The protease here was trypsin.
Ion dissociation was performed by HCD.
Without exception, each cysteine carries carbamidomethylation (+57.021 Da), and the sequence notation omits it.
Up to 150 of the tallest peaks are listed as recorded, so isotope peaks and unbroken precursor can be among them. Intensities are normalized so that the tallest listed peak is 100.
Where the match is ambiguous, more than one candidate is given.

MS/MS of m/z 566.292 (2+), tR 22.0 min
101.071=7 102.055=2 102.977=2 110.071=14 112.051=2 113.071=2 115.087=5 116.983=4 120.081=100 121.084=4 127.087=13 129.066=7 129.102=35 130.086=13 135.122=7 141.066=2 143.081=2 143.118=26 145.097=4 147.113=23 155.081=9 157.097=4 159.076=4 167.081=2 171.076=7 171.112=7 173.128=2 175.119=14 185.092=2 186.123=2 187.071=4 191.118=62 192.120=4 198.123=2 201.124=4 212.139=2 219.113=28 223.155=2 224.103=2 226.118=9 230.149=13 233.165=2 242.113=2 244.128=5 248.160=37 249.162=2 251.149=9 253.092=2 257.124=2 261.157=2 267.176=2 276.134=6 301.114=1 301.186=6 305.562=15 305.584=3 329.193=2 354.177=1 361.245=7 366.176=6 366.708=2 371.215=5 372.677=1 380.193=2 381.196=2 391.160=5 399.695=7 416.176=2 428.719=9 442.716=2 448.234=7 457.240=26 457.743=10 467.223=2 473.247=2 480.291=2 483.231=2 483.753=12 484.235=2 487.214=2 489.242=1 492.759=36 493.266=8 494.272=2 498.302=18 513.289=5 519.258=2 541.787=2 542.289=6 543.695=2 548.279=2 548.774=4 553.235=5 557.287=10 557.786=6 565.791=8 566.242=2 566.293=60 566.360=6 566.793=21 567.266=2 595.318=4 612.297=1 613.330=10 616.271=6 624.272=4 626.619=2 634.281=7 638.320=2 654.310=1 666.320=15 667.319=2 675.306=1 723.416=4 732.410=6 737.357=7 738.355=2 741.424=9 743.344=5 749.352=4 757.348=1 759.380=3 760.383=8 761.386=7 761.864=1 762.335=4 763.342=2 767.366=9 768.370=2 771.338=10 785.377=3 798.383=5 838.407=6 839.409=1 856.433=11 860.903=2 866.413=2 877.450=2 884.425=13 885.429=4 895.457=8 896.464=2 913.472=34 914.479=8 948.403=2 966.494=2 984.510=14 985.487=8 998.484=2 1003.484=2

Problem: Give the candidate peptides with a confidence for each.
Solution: FAGDKDHLTK
Estimated confidence: confident, 99%

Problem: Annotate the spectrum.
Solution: 147.113 is y1 +K, 248.160 is y2 +T, 361.245 is y3 +L, 498.302 is y4 +H, 613.330 is y5 +D, 741.424 is y6 +K, 371.215 is y6^2, 913.472 is y8 +GD, 457.240 is y8^2, 984.510 is y9 +A, 492.759 is y9^2, 219.113 is b2 +FA, 276.134 is b3 +G, 391.160 is b4 +D, 519.258 is b5 +K, 634.281 is b6 +D, 771.338 is b7 +H, 884.425 is b8 +L, 442.716 is b8^2, 129.102 is y1-H2O, 130.086 is y1-NH3, 230.149 is y2-H2O, 480.291 is y4-H2O, 595.318 is y5-H2O, 723.416 is y6-H2O, 895.457 is y8-H2O, 448.234 is y8-H2O^2, 966.494 is y9-H2O, 483.753 is y9-H2O^2, 616.271 is b6-H2O, 866.413 is b8-H2O, 191.118 is a2, 743.344 is a7, 856.433 is a8, 557.287 is precursor-H2O^2, 566.293 is precursor^2, 101.071 is int. AG-CO, 129.066 is int. AG, 223.155 is int. HL-CO, 244.128 is int. DK, 251.149 is int. HL, 253.092 is int. DH, 366.176 is int. DHL, 416.176 is int. GDKD, 467.223 is int. DHLT, 494.272 is int. KDHL, 110.071 is imm(H), 120.081 is imm(F), 121.084 is imm(F) M+1, 192.120 is a2 M+1, 249.162 is y2 M+1, 457.743 is y8^2 M+1, 557.786 is precursor-H2O^2 M+1, 566.793 is precursor^2 M+1, 885.429 is b8 M+1, 896.464 is y8-H2O M+1, 914.479 is y8 M+1

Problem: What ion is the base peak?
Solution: That peak, m/z 120.081, is imm(F): the immonium ion of phenylalanine.

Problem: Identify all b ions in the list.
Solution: b2, b3, b4, b5, b6, b7 and b8.

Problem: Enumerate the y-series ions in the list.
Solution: y1, y2, y3, y4, y5, y6, y8 and y9.

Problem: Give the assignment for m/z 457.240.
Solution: The peak at m/z 457.240 is y8^2: the last 8 residues (GDKDHLTK), charge 2+.